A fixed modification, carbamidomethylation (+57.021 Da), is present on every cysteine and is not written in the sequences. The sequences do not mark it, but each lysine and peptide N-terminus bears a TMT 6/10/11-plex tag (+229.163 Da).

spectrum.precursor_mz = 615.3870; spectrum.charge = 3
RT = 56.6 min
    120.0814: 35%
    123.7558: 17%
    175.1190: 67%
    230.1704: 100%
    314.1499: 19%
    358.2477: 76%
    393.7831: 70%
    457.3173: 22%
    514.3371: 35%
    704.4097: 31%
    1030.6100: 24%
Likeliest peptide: KQVVNIPSFVVR (very strong, 99%)
Modified residues: only the fixed ones; Elemental formula: C80[13C]8H148N20[15N]2O20; Matched intensity: 79%; Protein: Small ribosomal subunit protein uS4 (rps9, Q6P5M3); Position in protein: 139-150; Taxon: Danio rerio; Precursor neutral mass: 1843.139 Da; Order not shown by the fragments: K1-Q2, P7-V11
Fragment annotation:
* 230.1704 = whole tag
* 358.2477 = b2++
* 175.1190 = y1
* 120.0814 = imm F
* 514.3371 = b5++
* 704.4097 = y6
* 1030.6100 = y9
* 457.3173 = b4++

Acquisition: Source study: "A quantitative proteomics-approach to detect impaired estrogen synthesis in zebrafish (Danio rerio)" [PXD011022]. The sample material stems from Danio rerio. Sample conditions: material: liver; time: 21 days exposure. Proteolytic enzyme: trypsin. MS/MS acquired on Q Exactive.